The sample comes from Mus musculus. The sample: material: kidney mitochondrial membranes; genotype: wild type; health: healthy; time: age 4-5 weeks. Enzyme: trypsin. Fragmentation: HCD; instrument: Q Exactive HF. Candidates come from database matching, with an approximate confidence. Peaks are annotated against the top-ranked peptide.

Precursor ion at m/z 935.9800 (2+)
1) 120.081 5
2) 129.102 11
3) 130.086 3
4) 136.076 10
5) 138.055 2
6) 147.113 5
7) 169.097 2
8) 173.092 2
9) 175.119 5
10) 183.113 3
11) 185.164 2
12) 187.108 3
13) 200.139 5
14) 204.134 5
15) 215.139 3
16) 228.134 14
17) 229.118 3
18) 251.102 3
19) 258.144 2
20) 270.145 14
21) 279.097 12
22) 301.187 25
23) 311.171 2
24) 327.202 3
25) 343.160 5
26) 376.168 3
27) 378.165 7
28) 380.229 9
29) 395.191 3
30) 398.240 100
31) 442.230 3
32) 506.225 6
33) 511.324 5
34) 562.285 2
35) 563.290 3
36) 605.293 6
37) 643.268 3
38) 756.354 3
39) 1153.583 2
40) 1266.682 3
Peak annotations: 129.102 y1-H2O | 130.086 y1-NH3 | 136.076 imm Y | 147.113 y1 | 187.108 y2-NH3 | 200.139 int VQ-CO | 204.134 y2 | 228.134 int VQ | 229.118 int ID | 251.102 a2 | 279.097 b2 | 301.187 y3 | 327.202 int VQV | 343.160 int DVQ | 378.165 b3 | 380.229 y4-H2O | 398.240 y4 | 442.230 int DVQV | 506.225 b4 | 511.324 y5 | 605.293 b5 | 1153.583 y11
Likeliest peptide: YDVQVIDEQGNVLPPGK
Assignment confidence: 99%
Mods: none
Formula: C83H131N21O28
Monoisotopic mass: 1869.9472 Da
Precursor error: -1.0 ppm
Intensity explained: 79%
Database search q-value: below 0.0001
Source protein: Acyl-coenzyme A synthetase ACSM2, mitochondrial (Acsm2, Q8K0L3)
Protein positions: 391-407
Protein's organism: Mus musculus
Neutral mass: 1869.945 Da
Termini: one end was not made by the enzyme
Stretches of unproven order: Y1-D2, D7-V12